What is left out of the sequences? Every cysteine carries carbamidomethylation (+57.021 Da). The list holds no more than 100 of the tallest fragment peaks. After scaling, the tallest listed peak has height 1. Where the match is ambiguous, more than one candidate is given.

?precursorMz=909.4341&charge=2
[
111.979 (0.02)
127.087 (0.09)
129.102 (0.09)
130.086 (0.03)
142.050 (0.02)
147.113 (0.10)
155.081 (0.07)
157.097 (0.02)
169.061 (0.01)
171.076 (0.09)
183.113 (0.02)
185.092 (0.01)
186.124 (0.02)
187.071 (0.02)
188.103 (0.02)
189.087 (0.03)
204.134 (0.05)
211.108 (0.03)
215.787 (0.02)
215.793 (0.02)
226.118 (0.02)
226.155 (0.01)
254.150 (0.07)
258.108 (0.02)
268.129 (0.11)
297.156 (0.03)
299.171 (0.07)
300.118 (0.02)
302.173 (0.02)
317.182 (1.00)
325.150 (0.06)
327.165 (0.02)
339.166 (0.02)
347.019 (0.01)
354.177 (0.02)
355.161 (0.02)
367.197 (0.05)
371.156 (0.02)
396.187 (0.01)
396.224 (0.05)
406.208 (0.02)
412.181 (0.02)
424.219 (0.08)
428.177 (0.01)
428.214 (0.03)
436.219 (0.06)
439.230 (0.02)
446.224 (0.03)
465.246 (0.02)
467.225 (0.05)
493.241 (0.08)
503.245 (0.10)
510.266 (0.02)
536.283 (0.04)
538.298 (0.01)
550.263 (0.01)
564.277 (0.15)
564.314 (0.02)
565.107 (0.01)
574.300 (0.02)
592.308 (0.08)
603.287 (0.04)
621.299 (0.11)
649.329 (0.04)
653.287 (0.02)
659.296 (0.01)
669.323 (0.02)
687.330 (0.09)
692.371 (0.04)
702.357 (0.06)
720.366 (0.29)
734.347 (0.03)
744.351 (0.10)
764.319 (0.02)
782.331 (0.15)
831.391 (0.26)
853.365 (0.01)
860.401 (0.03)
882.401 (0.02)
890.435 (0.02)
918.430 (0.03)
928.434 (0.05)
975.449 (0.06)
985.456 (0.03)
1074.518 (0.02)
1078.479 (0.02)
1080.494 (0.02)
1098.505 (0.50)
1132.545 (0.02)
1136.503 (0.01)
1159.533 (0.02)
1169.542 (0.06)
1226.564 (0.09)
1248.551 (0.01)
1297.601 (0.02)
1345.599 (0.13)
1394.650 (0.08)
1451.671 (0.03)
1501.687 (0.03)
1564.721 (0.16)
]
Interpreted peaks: 147.113 is y1 +K, 204.134 is y2 +G, 317.182 is y3 +P(ox), 446.224 is y4 +E, 503.245 is y5 +G, 687.330 is y7 +P(ox)A, 744.351 is y8 +G, 928.434 is y10 +P(ox)A, 985.456 is y11 +G, 1098.505 is y12 +P(ox), 1169.542 is y13 +A, 1226.564 is y14 +G, 1297.601 is y15 +A, 1394.650 is y16 +P, 1451.671 is y17 +G, 1564.721 is y18 +P(ox), 831.391 is y19++ +P, 157.097 is b2 +VG, 254.150 is b3 +P, 367.197 is b4 +P(ox), 424.219 is b5 +G, 592.308 is b7 +PA, 649.329 is b8 +G, 720.366 is b9 +A, 890.435 is b11 +P(ox)G, 1074.518 is b13 +P(ox)A, 1501.687 is b18, 130.086 is y1-NH3, 186.124 is y2-H2O, 299.171 is y3-H2O, 428.214 is y4-H2O, 669.323 is y7-H2O, 1080.494 is y12-H2O, 406.208 is b5-H2O, 574.300 is b7-H2O, 702.357 is b9-H2O, 129.102 is a2, 226.155 is a3, 396.224 is a5, 564.314 is a7, 692.371 is a9, 127.087 is int. GP-CO, 155.081 is int. GP, 169.061 is int. GE-H2O, 171.076 is int. P(ox)G, 183.113 is int. PP(ox)-CO, 185.092 is int. AP(ox), 187.071 is int. GE, 211.108 is int. PP(ox), 226.118 is int. GPA, 258.108 is int. AGE, 268.129 is int. GPP(ox), 297.156 is int. PAGA, 300.118 is int. GEP(ox), 325.150 is int. GPP(ox)G, 339.166 is int. P(ox)GPA, 355.161 is int. AP(ox)GP(ox), 371.156 is int. P(ox)AGE, 396.187 is int. P(ox)GPAG, 412.181 is int. P(ox)GP(ox)AG, 436.219 is int. PP(ox)GPA, 467.225 is int. P(ox)GPAGA, 493.241 is int. PP(ox)GPAG
Matches:
  VGPP(ox)GPAGAP(ox)GP(ox)AGP(ox)AGEP(ox)GK, more likely than not
Observed mass: 1816.854 Da

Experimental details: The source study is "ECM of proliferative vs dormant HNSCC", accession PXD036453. Organisms in this study: Homo sapiens and Mus musculus. The sample: strain: HEp3; material: tumor xenograft; health: head and neck squamous cell carcinoma; tumor state: proliferative; extract: decellularized ECM-enriched insoluble fraction. Proteins were cut into peptides with trypsin. The instrument used was LTQ Orbitrap Velos.